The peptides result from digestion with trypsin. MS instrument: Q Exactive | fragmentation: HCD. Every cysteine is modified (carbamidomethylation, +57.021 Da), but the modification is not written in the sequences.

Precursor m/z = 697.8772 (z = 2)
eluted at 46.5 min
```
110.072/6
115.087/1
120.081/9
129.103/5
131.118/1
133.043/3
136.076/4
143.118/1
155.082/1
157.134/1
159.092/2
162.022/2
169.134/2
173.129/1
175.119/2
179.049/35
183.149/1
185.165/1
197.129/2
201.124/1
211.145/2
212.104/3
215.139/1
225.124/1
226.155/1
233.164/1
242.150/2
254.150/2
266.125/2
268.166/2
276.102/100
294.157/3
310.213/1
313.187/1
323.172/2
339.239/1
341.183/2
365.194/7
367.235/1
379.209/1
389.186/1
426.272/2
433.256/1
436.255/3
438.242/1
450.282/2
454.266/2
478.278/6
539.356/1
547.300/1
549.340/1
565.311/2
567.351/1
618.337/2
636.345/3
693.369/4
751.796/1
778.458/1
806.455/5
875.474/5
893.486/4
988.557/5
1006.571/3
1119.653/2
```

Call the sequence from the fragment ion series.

The precursor m/z of 697.8772 at charge 2+ translates to a neutral mass of 1393.740 Da.

Start at 19.018 (water plus a proton) and follow the y series from the C-terminus:
y1 179.049: +160.031 = C(+57.02)
y2 276.102: +97.053 = P
y3 389.186: +113.084 = L/I
Last y -> MH+ (whole peptide): 1005.56 = a gap that this step does not resolve

b series, read from the N-terminus, beginning at a proton (1.007):
b 294.157: +293.150 = possibly H + R
b 365.194: +71.037 = A
b 478.278: +113.084 = L/I
b 565.311: +87.033 = S
b 636.345: +71.034 = A
b 693.369: +57.024 = G
b 806.455: +113.086 = L/I
b 893.486: +87.031 = S
b 1006.571: +113.085 = L/I
b 1119.653: +113.082 = L/I
Going from the last b ion to the whole peptide (MH+ minus water): 257.08 = possibly C(+57.02) + P, or E + Q

Together the steps give [gap 293.150]ALSAGLSLLPC, with each open stretch written as its mass. L stands for leucine or isoleucine, which have the same mass.

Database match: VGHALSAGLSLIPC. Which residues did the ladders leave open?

293.150 Da is VGH, whose residues add up to 293.149.
Its calculated mass is 1393.739 Da, and the precursor gives 1393.740.

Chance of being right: 0.99
Fragment assignments:
- 110.072: H immonium
- 129.103: a2
- 133.043: C(cam) immonium
- 173.129: internal LS-CO
- 179.049: y1
- 183.149: internal IP-CO
- 201.124: internal LS
- 211.145: internal IP
- 242.150: internal AGL
- 266.125: internal GHA
- 276.102: y2
- 294.157: b3
- 365.194: b4
- 379.209: internal GHAL
- 389.186: y3
- 438.242: b10-H2O++
- 450.282: a5
- 478.278: b5
- 547.300: b6-H2O
- 565.311: b6
- 618.337: b7-H2O
- 636.345: b7
- 693.369: b8
- 778.458: a9
- 806.455: b9
- 875.474: b10-H2O
- 893.486: b10
- 988.557: b11-H2O
- 1006.571: b11
- 1119.653: b12